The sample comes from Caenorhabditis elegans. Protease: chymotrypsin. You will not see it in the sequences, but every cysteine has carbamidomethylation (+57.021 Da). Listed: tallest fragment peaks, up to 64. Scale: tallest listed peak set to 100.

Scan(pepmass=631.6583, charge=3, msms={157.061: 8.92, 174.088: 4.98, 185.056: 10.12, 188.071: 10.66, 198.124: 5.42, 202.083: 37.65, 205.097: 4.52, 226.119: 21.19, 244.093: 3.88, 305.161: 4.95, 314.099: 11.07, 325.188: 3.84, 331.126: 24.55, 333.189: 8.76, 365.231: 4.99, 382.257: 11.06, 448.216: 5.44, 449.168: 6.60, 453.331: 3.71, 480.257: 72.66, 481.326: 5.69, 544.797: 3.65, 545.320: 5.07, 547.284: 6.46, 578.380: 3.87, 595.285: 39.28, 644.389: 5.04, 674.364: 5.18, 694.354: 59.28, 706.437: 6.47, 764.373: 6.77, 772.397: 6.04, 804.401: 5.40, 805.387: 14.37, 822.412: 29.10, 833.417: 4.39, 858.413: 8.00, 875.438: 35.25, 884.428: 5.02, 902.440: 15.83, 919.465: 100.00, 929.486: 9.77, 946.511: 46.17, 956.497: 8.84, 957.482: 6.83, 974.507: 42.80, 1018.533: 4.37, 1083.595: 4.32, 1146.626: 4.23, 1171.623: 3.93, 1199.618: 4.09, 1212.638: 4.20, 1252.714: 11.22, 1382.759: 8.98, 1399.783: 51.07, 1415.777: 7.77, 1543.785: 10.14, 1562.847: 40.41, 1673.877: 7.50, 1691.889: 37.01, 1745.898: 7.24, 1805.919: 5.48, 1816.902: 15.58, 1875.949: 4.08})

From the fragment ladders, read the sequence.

Precursor neutral mass is 1891.953 Da (m/z 631.6583, charge state 3+).

Stepping through the y ions from the C-terminus, beginning from water plus a proton (19.018):
y ion 480.257: +461.239 = a gap, not read here
y ion 595.285: +115.028 = D
y ion 694.354: +99.069 = V
y ion 822.412: +128.058 = Q
y ion 919.465: +97.053 = P
y ion 1018.533: +99.068 = V
y ion 1146.626: +128.093 = K
y ion 1399.783: +253.157 = tentatively P + R, order unknown
y ion 1562.847: +163.064 = Y
y ion 1691.889: +129.042 = E
y ion 1805.919: +114.030 = N
From: last y ion; to: whole peptide (MH+); difference: 87.04 = S

b ions read from the N-terminal end; the starting point is a proton (1.007):
b2 202.083: +201.076 = tentatively N + S, order unknown
b3 331.126: +129.043 = E
b ion 875.438: +544.312 = a gap, not read here
b ion 974.507: +99.069 = V
b ion 1199.618: +225.111 = tentatively P + Q, order unknown

Combined: SNEY<253.157>KVPQVD<461.239>. These steps give only the mass of each gap.

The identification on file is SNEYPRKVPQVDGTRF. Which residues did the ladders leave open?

Gap 253.157 -> PR (253.154)
Gap 461.239 -> GTRF (461.239)
The whole peptide comes to 1891.954 Da, against 1891.953 measured.

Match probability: 0.99
Explained peaks:
  174.088 a2
  185.056 b2-17
  198.124 internal-PQ-28
  202.083 b2
  226.119 internal-PQ
  244.093 internal-NE
  305.161 y2-17
  314.099 b3-17
  325.188 internal-VPQ
  331.126 b3
  382.257 internal-PRK
  480.257 y4
  481.326 internal-PRKV
  545.320 internal-YPRK
  578.380 internal-PRKVP
  595.285 y5
  694.354 y6
  706.437 internal-PRKVPQ
  804.401 y7-18
  805.387 y7-17
  822.412 y7
  858.413 b7-17
  875.438 b7
  902.440 y8-17
  919.465 y8
  946.511 a8
  956.497 b8-18
  957.482 b8-17
  974.507 b8
  1018.533 y9
  1146.626 y10
  1171.623 a10
  1199.618 b10
  1382.759 y12-17
  1399.783 y12
  1562.847 y13
  1673.877 y14-18
  1691.889 y14
  1805.919 y15